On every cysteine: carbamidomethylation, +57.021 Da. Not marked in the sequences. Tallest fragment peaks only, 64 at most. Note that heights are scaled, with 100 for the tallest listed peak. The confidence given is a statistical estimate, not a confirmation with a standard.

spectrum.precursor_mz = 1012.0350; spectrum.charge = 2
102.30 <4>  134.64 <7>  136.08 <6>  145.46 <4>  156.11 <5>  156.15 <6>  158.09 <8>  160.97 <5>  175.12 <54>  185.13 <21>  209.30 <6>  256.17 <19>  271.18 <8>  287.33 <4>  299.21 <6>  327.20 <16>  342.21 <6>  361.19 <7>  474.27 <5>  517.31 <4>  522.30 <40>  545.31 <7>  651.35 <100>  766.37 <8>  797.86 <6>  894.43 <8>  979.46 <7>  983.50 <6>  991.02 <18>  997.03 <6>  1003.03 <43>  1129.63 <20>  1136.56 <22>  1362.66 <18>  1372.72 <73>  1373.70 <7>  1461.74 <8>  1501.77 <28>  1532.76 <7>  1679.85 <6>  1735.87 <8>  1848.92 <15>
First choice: LAAAFAVSRLEQDEYALR (confidence 99%)
Modified residues: none
Molecular formula: C90H143N25O28
Share of listed intensity explained: 84%
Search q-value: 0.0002
Protein: Trifunctional enzyme subunit beta, mitochondrial (HADHB, P55084)
Residues: 230-247
Organism: Homo sapiens
Measured neutral mass: 2022.055 Da
Order not fixed by the main ion series: L1-A2, V7-R9, L10-E11, Y15-A16
Assigned peaks:
| m/z | ion |
|---|---|
| 136.08 | immonium Y |
| 158.09 | y1-NH3+ |
| 175.12 | y1+ |
| 185.13 | b2+ |
| 256.17 | b3+ |
| 271.18 | y2-NH3+ |
| 299.21 | a4+ |
| 327.20 | b4+ |
| 342.21 | y3-NH3+ |
| 361.19 | AAAF internal |
| 474.27 | b5+ |
| 517.31 | a6+ |
| 522.30 | y4+ |
| 545.31 | b6+ |
| 651.35 | y5+ |
| 766.37 | y6+ |
| 894.43 | y7+ |
| 1003.03 | precursor-H2O++ |
| 1129.63 | b11+ |
| 1136.56 | y9+ |
| 1362.66 | y11-NH3+ |
| 1372.72 | b13+ |
| 1461.74 | y12-NH3+ |
| 1501.77 | b14+ |
| 1532.76 | y13-NH3+ |
| 1679.85 | y14-NH3+ |
| 1735.87 | b16+ |

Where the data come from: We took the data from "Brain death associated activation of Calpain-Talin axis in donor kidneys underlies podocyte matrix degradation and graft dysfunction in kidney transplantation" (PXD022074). organism=Homo sapiens. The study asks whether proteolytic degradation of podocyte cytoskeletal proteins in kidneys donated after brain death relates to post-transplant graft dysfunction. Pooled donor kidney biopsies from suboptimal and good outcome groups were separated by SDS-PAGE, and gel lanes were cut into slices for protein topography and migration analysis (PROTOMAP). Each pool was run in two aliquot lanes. Experimental condition: run type: fraction series; material: kidney cortex biopsy, pooled; fraction: gel slice 14. For digestion, trypsin was used. Instrument | Q Exactive HF.